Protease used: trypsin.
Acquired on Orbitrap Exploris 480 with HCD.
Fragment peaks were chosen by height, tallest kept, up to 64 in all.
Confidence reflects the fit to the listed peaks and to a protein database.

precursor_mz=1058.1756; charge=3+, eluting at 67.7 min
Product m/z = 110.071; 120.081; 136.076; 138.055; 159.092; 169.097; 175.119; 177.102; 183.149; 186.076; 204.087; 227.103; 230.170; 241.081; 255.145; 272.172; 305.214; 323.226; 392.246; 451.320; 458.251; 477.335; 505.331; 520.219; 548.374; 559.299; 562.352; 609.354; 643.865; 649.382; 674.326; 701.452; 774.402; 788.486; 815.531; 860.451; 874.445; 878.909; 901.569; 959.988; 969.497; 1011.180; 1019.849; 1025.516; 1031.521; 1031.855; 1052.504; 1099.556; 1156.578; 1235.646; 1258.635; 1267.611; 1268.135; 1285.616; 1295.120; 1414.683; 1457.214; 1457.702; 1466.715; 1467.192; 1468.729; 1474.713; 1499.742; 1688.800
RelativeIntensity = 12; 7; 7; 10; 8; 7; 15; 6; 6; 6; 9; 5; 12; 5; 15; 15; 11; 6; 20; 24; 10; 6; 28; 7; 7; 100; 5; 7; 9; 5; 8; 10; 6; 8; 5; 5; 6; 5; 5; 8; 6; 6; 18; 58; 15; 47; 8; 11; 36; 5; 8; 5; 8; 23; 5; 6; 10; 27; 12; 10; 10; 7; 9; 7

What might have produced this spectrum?
[+304.2071]-SLPVSIC[+57.0215]RS[+79.9663]C[+57.0215]ETLEGPQTVDTWPR, 98%

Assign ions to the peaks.
159.092	Imm-W
175.119	y_1
255.145	y_2-NH3
272.172	y_2
305.214	cleaved tag
392.246	b_1
458.251	y_3
477.335	a_2
505.331	b_2
559.299	y_4
609.354	b_8(2+)
643.865	b_9-H3PO4(2+)
674.326	y_5
701.452	b_4
788.486	b_5
874.445	y_7
878.909	b_12-H2O(2+)
901.569	b_6
959.988	b_14-H3PO4(2+)
1025.516	precursor-H3PO4(3+)
1052.504	precursor-NH3(3+)
1099.556	y_9
1156.578	y_10
1258.635	b_20-H3PO4(2+)
1267.611	y_11-H2O
1285.616	y_11
1499.742	y_13